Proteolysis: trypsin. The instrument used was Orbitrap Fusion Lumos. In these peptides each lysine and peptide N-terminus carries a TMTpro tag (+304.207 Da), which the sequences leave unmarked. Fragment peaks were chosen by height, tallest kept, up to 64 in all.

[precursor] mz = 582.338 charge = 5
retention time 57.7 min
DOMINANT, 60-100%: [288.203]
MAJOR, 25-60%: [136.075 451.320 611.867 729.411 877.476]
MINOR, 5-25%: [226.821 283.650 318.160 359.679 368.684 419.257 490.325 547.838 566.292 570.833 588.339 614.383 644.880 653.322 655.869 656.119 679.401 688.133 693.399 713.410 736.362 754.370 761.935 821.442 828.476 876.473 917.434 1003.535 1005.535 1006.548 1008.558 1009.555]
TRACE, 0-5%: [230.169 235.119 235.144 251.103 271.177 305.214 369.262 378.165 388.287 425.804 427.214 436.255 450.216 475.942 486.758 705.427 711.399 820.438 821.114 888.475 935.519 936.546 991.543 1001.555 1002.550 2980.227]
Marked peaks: 288.203 y2 | 588.339 y8(2+) | 644.880 y9(2+) | 713.410 y10(2+) | 475.942 y10(3+) | 761.935 y11(2+) | 369.262 b1(2+) | 425.804 b2(2+) | 490.325 b3(2+) | 547.838 b4(2+) | 611.867 b5(2+) | 693.399 b6(2+) | 271.177 y2-NH3 | 136.075 imm(Y) | 305.214 intact tag
Proposed sequence: KLEDQYPHLDKAPGDIR
Chance of being right: 99%
Intensity explained: 38%
Bonds covered: 10 of 16
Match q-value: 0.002
Measured neutral mass: 2906.654 Da
Apparently also in the isolation window: NM(ox)STYVDYK/3 at m/z 582.31, with 451.320 y1 | 566.292 b2 | 614.383 y2 | 653.322 b3 | 729.411 y3 | 754.370 b4 | 828.476 y4 | 917.434 b5 | 991.543 y5